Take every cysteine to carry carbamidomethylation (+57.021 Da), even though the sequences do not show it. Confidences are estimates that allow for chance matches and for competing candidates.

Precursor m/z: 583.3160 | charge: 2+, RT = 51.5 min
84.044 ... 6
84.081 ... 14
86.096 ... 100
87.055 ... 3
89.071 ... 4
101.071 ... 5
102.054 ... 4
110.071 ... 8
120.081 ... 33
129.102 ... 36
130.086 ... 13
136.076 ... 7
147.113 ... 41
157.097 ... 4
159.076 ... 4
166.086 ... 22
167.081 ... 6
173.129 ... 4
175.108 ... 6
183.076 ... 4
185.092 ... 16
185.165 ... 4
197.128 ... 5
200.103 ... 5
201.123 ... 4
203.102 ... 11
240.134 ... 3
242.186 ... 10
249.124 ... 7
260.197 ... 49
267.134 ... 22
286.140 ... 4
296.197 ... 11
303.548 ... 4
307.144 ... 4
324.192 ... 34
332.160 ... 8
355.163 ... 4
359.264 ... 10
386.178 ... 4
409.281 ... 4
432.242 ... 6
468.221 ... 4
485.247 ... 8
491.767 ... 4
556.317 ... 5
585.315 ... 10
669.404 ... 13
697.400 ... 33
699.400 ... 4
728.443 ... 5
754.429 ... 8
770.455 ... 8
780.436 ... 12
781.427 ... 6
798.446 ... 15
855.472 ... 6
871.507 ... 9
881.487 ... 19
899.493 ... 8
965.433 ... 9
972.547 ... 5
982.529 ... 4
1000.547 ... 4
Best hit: NRDVVLTTTF
Certainty: near certain, 99%
Formula: C51H84N14O17 | Intensity explained: 47% | Bonds covered: 6 of 9 | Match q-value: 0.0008 | Source protein: Complement component C9 (C9, P02748) | Protein positions: 310-319 | Precursor neutral mass: 1164.617 Da | Peptide ends: one end was not made by the enzyme
Peak annotations:
mz,ion
86.096,imm L/I
87.055,a1+
120.081,imm F
166.086,y1+
175.108,internal-TT-CO
185.092,internal-TT-H2O
203.102,internal-TT
249.124,y2-H2O+
267.134,y2+
386.178,b3+
468.221,b4-NH3+
485.247,b4+
491.767,b9-H2O++
669.404,a6+
697.400,b6+
770.455,a7+
781.427,b7-NH3+
798.446,b7+
881.487,b8-H2O+
899.493,b8+
972.547,a9+
982.529,b9-H2O+
1000.547,b9+

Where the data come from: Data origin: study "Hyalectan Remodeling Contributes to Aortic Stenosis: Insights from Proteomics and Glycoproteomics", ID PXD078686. Sample from Homo sapiens. Conditions of this sample: material: aortic valve leaflet; extract: 4 M guanidine hydrochloride extract (core matrisome), deglycosylated. Enzyme: trypsin. Instrument: Q Exactive HF; fragmentation: HCD.